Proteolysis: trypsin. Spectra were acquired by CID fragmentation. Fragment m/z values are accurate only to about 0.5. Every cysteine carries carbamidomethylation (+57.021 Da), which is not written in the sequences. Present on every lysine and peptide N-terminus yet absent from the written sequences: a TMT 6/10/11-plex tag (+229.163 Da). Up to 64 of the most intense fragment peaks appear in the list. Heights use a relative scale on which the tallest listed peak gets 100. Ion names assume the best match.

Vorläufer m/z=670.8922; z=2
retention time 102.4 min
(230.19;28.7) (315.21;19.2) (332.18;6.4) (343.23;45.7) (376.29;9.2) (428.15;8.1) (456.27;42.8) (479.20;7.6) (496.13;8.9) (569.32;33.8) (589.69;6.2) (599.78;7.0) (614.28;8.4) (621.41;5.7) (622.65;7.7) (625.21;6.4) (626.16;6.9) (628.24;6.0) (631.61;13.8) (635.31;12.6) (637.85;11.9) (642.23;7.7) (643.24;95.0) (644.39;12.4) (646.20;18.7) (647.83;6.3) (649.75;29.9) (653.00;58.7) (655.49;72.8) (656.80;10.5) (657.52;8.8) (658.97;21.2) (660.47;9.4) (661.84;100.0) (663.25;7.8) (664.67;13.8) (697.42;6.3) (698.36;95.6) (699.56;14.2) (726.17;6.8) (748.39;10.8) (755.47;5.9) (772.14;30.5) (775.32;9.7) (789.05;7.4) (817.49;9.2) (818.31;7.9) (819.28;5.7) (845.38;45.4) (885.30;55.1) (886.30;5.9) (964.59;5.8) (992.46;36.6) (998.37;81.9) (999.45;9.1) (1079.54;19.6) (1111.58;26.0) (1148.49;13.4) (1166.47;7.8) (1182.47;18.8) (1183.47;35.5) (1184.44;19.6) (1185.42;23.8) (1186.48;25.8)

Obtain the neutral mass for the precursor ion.
It comes to 1339.770 Da, via (m/z − 1.00728) × 2.

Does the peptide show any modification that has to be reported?
No, none to report.

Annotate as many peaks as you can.
496.13 y4+, 643.24 y5+ +F, 772.14 y6+ +E, 885.30 y7+ +L, 998.37 y8+ +I, 343.23 b1+ +L, 456.27 b2+ +I, 569.32 b3+ +L, 698.36 b4+ +E, 845.38 b5+ +F, 992.46 b6+ +F, 1079.54 b7+ +S, 1166.47 b8+ +S, 332.18 y3-NH3+, 479.20 y4-NH3+, 625.21 y5-H2O+, 626.16 y5-NH3+, 1148.49 b8-H2O+, 315.21 a1+, 428.15 a2+, 817.49 a5+, 964.59 a6+, 661.84 precursor-H2O++, 644.39 y5+ isotope, 699.56 b4+ isotope, 886.30 y7+ isotope, 999.45 y8+ isotope

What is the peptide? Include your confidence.
LILEFFSSR (near certain, 99%)

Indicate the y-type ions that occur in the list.
y4, y5, y6, y7 and y8.

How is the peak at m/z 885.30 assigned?
m/z 885.30 is assigned as y7+, that is, the last 7 residues (LEFFSSR), charge 1+.

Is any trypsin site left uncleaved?
Missed cleavages: none.